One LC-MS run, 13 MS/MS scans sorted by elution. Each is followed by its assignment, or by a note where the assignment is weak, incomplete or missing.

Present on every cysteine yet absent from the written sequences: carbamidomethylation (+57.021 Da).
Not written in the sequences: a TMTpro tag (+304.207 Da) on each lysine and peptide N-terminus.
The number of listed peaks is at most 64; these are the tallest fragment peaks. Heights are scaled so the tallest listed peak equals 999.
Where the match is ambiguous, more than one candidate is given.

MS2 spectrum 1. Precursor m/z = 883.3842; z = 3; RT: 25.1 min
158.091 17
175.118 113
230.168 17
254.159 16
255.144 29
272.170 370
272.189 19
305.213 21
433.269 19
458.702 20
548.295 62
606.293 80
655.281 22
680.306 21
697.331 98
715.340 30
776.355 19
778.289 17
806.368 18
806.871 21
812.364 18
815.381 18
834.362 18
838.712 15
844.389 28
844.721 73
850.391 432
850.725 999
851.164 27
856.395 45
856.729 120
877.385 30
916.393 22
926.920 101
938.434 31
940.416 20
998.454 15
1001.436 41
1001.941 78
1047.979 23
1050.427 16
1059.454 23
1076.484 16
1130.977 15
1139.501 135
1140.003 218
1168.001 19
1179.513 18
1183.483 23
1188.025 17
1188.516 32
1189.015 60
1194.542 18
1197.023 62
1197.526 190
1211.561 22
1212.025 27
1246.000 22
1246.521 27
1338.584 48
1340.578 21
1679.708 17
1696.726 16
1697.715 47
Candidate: QDSSSEVGENGRSTDQGGGGS[+79.9663]PR (confidence 85%)
Calculated mass: 2647.1432 Da
Ion assignments:
  158.091 y1-NH3
  175.118 y1
  254.159 y2-H2O
  255.144 y2-NH3
  272.170 y2
  305.213 intact tag
  433.269 b1
  548.295 b2
  697.331 y8-H3PO4
  778.289 y8-NH3
  806.871 y17-H3PO4(2+)
  812.364 y9-H3PO4
  850.725 prec-H3PO4(3+)
  877.385 prec-H2O(3+)
  938.434 b6
  1001.941 y21-H3PO4(2+)
  1059.454 y22-H3PO4(2+)
  1140.003 b21-H3PO4(2+)
  1188.516 b22-H3PO4(2+)
  1189.015 b22-H3PO4(2+) iso1

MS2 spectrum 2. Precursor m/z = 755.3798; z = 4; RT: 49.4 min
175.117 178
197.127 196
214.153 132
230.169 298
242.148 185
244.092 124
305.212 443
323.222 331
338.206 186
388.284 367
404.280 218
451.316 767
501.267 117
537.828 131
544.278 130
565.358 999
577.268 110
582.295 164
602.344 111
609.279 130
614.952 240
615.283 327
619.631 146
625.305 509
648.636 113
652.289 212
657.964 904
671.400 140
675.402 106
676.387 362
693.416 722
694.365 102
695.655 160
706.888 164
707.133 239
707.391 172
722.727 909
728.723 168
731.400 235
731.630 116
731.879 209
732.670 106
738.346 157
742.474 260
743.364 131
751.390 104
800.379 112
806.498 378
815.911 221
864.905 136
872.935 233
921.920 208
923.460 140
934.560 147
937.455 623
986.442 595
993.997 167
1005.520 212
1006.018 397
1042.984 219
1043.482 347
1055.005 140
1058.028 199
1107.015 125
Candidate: unassigned

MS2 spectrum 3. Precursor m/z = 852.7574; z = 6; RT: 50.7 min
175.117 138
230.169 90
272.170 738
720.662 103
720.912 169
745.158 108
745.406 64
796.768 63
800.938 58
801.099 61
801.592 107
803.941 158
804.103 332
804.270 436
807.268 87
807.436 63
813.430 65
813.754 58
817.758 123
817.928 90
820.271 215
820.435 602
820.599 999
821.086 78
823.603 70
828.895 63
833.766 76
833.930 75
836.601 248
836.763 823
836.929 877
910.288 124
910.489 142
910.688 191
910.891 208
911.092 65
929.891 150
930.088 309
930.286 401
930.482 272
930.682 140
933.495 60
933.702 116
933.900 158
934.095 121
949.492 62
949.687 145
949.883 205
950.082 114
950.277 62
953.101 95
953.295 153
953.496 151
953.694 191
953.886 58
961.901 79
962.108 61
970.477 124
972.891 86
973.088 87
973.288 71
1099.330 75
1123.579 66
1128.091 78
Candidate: no peptide assigned

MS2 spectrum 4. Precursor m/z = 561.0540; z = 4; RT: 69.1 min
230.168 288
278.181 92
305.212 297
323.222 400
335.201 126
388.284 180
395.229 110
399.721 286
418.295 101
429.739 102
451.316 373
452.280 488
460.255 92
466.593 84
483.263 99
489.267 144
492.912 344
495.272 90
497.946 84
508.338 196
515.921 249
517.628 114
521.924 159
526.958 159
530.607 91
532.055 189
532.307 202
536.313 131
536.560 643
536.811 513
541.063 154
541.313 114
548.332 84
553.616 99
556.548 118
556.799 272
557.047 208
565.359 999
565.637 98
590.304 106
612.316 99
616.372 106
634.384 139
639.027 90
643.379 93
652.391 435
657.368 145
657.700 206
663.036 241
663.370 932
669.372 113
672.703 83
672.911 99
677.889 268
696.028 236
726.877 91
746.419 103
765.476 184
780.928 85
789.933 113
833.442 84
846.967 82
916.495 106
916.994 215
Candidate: no reliable match

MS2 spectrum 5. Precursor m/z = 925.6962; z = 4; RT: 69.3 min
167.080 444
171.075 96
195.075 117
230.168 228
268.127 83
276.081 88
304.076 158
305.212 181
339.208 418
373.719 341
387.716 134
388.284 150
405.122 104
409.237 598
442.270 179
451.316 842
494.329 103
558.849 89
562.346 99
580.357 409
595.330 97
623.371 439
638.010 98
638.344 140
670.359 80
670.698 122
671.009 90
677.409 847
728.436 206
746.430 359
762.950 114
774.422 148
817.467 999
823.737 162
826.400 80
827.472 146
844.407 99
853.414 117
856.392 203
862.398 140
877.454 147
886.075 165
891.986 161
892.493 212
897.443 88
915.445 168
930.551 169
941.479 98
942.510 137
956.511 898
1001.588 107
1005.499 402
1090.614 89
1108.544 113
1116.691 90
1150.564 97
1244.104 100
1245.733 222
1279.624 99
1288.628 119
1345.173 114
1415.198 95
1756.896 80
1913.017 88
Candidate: unassigned

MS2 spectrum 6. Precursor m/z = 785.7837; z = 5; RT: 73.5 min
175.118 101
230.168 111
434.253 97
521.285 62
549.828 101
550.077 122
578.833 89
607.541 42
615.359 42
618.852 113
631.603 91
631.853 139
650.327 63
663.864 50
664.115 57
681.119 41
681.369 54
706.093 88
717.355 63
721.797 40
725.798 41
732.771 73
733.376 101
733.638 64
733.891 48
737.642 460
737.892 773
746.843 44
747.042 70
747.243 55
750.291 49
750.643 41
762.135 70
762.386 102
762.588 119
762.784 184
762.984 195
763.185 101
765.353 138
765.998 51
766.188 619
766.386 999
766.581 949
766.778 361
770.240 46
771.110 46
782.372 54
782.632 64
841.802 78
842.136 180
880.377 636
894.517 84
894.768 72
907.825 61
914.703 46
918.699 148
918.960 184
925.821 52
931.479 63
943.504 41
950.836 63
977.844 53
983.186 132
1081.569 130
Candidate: ESEDDPES[+79.9663]EPDDHEKRIPFTLRPQTLR (confidence 55%) or ESEDDPESEPDDHEKRIPFT[+79.9663]LRPQTLR (confidence 20%) or ESEDDPESEPDDHEKRIPFTLRPQT[+79.9663]LR (confidence 10%)
Ion assignments for the first candidate:
  175.118 y1
  434.253 b1
  521.285 b2
  615.359 PFTLR internal
  650.327 b3
  732.771 y15(3+)
  765.353 b4
  766.188 prec-H3PO4(5+)
  766.386 prec-H3PO4(5+) iso1
  766.581 prec-H3PO4(5+) iso2
  766.778 prec-H3PO4(5+) iso3
  771.110 y16(3+)
  841.802 y18(3+)
  842.136 y18(3+) iso1
  880.377 b5

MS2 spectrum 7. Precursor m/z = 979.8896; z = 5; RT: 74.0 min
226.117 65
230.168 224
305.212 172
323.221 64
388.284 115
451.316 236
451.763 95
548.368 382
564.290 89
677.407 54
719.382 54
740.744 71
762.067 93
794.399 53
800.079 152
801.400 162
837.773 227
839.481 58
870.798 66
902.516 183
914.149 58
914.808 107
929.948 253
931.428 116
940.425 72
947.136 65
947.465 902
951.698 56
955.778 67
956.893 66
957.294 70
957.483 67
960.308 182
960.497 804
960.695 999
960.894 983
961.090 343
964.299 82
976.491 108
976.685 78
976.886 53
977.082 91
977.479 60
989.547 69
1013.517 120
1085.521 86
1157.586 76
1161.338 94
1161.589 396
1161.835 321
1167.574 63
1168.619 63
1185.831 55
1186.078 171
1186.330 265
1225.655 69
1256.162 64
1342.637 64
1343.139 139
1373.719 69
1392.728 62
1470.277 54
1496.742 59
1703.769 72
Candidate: no peptide assigned

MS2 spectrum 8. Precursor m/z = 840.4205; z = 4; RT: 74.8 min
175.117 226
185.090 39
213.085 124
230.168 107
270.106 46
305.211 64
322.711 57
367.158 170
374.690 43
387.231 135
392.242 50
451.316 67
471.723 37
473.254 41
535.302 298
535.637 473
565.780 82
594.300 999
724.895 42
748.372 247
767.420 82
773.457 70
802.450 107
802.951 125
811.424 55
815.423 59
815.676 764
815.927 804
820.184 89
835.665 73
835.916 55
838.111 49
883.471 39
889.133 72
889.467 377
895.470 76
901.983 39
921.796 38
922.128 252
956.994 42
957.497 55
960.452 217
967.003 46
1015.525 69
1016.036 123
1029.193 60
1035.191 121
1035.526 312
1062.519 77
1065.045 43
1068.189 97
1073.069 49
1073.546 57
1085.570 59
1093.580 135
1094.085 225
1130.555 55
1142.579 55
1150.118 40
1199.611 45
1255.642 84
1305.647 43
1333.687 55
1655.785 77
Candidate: unknown

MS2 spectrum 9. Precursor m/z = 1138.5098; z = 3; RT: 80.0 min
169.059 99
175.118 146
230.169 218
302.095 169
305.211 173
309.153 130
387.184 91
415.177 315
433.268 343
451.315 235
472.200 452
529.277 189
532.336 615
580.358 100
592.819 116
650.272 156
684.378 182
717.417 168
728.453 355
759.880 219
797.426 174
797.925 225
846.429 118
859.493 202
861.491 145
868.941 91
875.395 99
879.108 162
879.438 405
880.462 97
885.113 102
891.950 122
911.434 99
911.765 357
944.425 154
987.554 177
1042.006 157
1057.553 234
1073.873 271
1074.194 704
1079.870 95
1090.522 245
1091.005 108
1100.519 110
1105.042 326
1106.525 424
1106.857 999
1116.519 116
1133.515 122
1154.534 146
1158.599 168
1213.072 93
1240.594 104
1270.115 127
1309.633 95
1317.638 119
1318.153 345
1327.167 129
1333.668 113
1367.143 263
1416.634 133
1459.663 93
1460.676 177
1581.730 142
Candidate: unassigned

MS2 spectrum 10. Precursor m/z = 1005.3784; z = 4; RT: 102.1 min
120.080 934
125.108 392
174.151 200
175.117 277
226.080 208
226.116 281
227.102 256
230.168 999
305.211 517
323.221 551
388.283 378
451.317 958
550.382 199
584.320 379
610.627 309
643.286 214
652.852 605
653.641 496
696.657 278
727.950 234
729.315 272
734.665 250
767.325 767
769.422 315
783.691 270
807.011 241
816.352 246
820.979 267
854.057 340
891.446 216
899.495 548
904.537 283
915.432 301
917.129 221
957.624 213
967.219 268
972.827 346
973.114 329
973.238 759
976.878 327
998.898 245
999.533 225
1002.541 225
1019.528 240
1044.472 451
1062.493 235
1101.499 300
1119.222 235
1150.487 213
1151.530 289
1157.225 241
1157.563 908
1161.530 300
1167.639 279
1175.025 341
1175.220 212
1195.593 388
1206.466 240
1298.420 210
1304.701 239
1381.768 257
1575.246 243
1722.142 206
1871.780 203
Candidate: unknown

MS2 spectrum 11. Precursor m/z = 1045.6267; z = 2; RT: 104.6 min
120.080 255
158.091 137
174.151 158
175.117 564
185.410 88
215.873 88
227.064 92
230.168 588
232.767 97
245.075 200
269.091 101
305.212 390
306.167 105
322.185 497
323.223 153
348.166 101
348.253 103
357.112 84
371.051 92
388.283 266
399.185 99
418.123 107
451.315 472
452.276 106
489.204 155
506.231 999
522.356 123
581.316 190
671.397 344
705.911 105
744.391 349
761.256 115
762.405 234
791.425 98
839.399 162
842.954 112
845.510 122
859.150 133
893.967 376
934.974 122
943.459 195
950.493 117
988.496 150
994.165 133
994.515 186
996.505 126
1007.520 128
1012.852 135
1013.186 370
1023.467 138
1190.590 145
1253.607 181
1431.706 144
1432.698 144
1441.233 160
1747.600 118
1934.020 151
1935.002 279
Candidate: FETEPVSKLK (confidence 35%)
Ion assignments:
  120.080 immonium F
  451.315 y1
  452.276 b1
  581.316 b2
  1007.520 b6

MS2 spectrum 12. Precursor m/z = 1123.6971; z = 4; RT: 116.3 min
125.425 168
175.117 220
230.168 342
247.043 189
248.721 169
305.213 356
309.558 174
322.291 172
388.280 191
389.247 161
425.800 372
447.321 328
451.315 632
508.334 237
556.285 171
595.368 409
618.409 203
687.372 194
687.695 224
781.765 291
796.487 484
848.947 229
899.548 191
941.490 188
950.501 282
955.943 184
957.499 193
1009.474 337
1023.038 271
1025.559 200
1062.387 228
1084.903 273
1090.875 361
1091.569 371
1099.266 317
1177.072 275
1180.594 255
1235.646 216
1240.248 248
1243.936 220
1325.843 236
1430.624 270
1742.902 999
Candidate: unassigned

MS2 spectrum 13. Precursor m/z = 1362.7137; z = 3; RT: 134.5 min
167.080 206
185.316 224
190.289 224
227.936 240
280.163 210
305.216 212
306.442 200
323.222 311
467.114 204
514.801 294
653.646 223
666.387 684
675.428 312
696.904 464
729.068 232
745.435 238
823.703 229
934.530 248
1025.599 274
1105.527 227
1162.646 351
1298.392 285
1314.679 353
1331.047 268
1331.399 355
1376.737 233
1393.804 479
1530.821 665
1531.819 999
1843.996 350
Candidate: no confident match

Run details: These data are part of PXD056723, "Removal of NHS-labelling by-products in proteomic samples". Species listed for the study: Homo sapiens and Bos taurus. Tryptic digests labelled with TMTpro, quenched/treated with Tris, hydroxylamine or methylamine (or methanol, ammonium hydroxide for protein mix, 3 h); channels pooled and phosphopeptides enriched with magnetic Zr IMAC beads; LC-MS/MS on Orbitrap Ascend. Sample details: strain: Expi293; material: cell line tryptic peptides; treatment: pooled quench conditions; extract: phosphopeptide enriched (Zr IMAC); pooled channels: Tris, hydroxylamine, methylamine quench. Protease for the digest: trypsin. Acquisition: HCD on Orbitrap Ascend.